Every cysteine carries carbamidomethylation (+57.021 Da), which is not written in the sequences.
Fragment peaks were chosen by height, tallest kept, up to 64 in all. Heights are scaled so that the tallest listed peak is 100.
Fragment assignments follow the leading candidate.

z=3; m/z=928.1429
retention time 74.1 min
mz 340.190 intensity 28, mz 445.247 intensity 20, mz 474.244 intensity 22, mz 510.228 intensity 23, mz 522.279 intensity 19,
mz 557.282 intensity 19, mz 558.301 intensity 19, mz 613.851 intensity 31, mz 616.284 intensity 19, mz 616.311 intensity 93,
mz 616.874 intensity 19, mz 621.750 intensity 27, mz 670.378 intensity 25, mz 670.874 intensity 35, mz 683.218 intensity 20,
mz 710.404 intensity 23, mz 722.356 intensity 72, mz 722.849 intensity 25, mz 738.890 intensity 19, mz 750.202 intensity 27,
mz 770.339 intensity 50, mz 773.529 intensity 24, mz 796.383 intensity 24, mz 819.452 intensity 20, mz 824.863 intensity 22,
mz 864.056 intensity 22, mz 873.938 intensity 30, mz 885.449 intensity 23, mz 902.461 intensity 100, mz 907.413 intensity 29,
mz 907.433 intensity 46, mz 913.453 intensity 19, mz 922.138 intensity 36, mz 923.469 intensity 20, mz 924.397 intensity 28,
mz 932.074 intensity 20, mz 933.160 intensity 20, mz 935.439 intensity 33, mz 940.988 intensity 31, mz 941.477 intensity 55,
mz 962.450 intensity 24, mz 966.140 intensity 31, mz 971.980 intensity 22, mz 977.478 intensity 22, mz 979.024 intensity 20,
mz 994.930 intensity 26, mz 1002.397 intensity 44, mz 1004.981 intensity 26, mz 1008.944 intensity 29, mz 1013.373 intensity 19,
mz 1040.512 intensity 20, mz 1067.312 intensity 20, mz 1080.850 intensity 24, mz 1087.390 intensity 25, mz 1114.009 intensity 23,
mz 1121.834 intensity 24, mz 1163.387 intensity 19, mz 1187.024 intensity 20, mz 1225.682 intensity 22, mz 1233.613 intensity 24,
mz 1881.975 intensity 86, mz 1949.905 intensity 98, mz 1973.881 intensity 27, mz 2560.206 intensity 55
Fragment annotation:
y8+: 907.433
y11++: 616.311
y13++: 722.356
y17++: 940.988
b5+: 557.282
b8+: 902.461
b11+: 1225.682
b8-NH3+: 885.449
parent-H2O+++: 922.138
Top hit: VTLENPTFPIINPDPNITDAVTNMR
ID confidence: highly likely, 90%
Elemental formula: C122H196N32O40S
Theoretical neutral mass: 2781.4007 Da
Mass error: +2.2 ppm
Matched intensity: 22%
Bond coverage: 6 of 24
Species: Chlamydomonas reinhardtii
Order taken from the database: V1-N5, P6-F8, P9-I11, P13-D14, P15-I17, T18-R25

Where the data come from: The sample under study is from Chlamydomonas reinhardtii. Sample conditions: material: purified mitochondria; extract: immunoprecipitation eluate. Digested with trypsin. Spectrometer: Q Exactive.